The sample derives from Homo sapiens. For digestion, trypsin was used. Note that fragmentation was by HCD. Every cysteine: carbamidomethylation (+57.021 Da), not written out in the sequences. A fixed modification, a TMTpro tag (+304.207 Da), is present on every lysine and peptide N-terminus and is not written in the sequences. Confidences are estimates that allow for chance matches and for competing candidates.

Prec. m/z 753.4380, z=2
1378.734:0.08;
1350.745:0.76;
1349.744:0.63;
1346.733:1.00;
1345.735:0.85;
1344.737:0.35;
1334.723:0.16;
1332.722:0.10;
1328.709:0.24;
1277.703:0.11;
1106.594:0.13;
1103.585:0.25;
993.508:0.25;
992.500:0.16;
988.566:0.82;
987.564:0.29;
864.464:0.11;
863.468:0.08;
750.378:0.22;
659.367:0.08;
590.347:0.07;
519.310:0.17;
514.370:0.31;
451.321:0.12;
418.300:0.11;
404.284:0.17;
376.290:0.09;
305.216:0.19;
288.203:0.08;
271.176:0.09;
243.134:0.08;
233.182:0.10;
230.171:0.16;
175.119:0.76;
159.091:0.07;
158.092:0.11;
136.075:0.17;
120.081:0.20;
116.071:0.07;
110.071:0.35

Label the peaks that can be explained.
158.09,y1-17
175.12,y1
271.18,y2-17
288.20,y2
305.22,intact tag
376.29,a1
404.28,b1
514.37,y4
519.31,b2
590.35,b3
750.38,b4
863.47,b5
987.56,y8
992.50,b6

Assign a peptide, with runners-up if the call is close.
1. VDACLELLIR (0.99)

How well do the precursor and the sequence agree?
Compared with the calculated m/z (753.4377), the error amounts to +0.4 ppm.

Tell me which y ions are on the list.
y1, y2, y4 and y8.

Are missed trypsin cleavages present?
Zero.

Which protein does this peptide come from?
Coatomer subunit beta' (COPB2, P35606), residues 738 to 747.